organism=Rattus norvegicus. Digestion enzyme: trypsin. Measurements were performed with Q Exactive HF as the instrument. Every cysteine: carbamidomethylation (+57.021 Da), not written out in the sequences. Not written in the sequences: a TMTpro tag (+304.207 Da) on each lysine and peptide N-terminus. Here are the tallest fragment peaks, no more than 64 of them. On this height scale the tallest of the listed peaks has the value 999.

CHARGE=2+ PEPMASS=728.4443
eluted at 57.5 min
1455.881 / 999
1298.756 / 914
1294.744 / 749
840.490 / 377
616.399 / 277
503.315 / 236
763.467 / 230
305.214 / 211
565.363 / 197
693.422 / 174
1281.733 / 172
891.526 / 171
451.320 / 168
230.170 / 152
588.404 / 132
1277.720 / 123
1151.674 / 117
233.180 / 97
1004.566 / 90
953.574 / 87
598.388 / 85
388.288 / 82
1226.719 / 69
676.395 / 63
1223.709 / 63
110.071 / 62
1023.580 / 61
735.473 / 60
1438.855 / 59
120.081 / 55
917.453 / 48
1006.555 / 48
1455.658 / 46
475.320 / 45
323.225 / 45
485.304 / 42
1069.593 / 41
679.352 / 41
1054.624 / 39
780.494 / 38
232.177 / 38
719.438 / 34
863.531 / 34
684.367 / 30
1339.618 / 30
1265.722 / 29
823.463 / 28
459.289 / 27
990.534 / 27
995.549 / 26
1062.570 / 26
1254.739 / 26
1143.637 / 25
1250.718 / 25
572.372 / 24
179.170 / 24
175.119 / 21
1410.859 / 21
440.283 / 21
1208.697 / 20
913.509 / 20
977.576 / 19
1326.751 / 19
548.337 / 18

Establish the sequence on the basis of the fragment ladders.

The 2+ precursor ion, m/z 728.4443, has neutral mass 1454.874 Da.

Take water plus a proton (19.018) as the start and read the y series from the C-terminus:
y1 451.320: +432.302 = K(+304.21)
y2 565.363: +114.043 = N
y3 693.422: +128.059 = Q
y4 840.490: +147.068 = F
y5 953.574: +113.084 = L/I
y6 1054.624: +101.050 = T
Delta mass, final y ion to intact peptide (MH+): 401.26 = P with the terminal +304.21

From the N-terminus, the b series, with one proton (1.007) as its origin:
b2 503.315: +502.308 = a gap consistent with P + T, after taking off the terminal +304.21
b3 616.399: +113.084 = L/I
b4 763.467: +147.068 = F
b5 891.526: +128.059 = Q
Spacing between the final b ion and MH+ minus water: 546.34 = a gap consistent with K(+304.21) + N

The spectrum is assigned to PTIFQNK, calculated mass 1454.874 Da. Caveat: nothing in these steps tells L from I.

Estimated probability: 0.99
Matched peaks:
mz,ion
451.320,y1
565.363,y2
693.422,y3
840.490,y4
953.574,y5
1054.624,y6
503.315,b2
616.399,b3
763.467,b4
891.526,b5
548.337,y2-NH3
676.395,y3-NH3
823.463,y4-NH3
485.304,b2-H2O
598.388,b3-H2O
475.320,a2
588.404,a3
735.473,a4
863.531,a5
719.438,precursor-H2O(2+)
1455.881,precursor
120.081,immonium F
305.214,intact tag